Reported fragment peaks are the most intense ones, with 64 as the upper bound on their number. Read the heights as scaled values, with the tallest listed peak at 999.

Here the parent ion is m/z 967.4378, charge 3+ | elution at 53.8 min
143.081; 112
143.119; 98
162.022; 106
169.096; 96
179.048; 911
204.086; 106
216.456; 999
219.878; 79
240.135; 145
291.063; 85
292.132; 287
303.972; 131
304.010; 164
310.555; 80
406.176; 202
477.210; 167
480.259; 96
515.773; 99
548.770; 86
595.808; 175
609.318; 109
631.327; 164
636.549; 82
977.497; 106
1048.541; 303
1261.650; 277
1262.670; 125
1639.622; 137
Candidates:
* AAAPPQAKPEGTAAPAAEEEEDEYAGGLC(+57.02) 0.90
PTMs: carbamidomethylation on C29 | Chemical formula: C122H186N32O48S | Calculated monoisotopic mass: 2899.2818 Da | Mass error: +3.4 ppm | Share of listed intensity explained: 48% | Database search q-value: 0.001 | Neutral mass: 2899.292 Da
Peak assignments:
143.081	b2
169.096	internal AP
179.048	y1
240.135	internal AAP
292.132	y2
406.176	y4
477.210	y5
595.808	b13++
631.327	b14++
1261.650	b14
1639.622	y15

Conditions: Source organism: Bos taurus. Recorded for this sample: material: hypothalamic arcuate nucleus. Cleavage enzyme: trypsin. Acquired on Q Exactive HF with HCD.